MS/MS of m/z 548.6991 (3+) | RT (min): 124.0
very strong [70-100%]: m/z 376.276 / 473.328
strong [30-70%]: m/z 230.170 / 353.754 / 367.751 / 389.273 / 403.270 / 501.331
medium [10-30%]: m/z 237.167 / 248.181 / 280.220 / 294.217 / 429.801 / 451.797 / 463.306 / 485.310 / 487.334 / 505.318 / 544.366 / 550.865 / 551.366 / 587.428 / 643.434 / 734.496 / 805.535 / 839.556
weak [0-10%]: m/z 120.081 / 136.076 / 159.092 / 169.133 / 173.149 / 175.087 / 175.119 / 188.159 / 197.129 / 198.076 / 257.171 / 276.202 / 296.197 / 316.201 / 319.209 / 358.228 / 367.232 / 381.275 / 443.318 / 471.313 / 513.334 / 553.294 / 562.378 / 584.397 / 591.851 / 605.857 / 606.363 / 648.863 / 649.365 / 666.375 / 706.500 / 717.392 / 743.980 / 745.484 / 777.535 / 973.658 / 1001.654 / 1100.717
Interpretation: [+229.1629]-K[+229.1629]FAPVVAPK[+229.1629]
Est. probability: 0.99
Modified residues: a TMT 6/10/11-plex tag on the N-terminus, a TMT 6/10/11-plex tag on K1 and a TMT 6/10/11-plex tag on K9
Mass error: +0.7 ppm
Protein: Lipoma-preferred partner (LPP, Q93052)
Location: 44-52
Species: Homo sapiens
Precursor neutral mass: 1643.075 Da
Order not shown by the fragments: none
Peak labels:
- y1 +K[+229.1629], 376.28
- y2 +P, 473.33
- y2^2, 237.17
- y3 +A, 544.37
- y4 +V, 643.43
- y6 +PV, 839.56
- b1 +[+229.1629]-K[+229.1629], 587.43
- b1^2, 294.22
- b2 +F, 734.50
- b2^2, 367.75
- b3 +A, 805.54
- b3^2, 403.27
- b4^2 +P, 451.80
- b5 +V, 1001.65
- b5^2, 501.33
- b6 +V, 1100.72
- b6^2, 550.87
- a2, 706.50
- a3, 777.54
- a5, 973.66
- int PV-28, 169.13
- int PV, 197.13
- int PVV, 296.20
- int APVV, 367.23
- imm(F), 120.08
- intact tag, 230.17
- b6^2 13C, 551.37

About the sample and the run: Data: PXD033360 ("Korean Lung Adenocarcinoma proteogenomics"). The origin of the sample is Homo sapiens. The sample: material: lung tissue; clinical group: never-smoker lung adenocarcinoma without EGFR or ALK alteration; extract: tryptic peptides, high-pH reversed-phase fraction, global proteome; fraction: 7. Protease: trypsin. These are HCD spectra acquired on Q Exactive.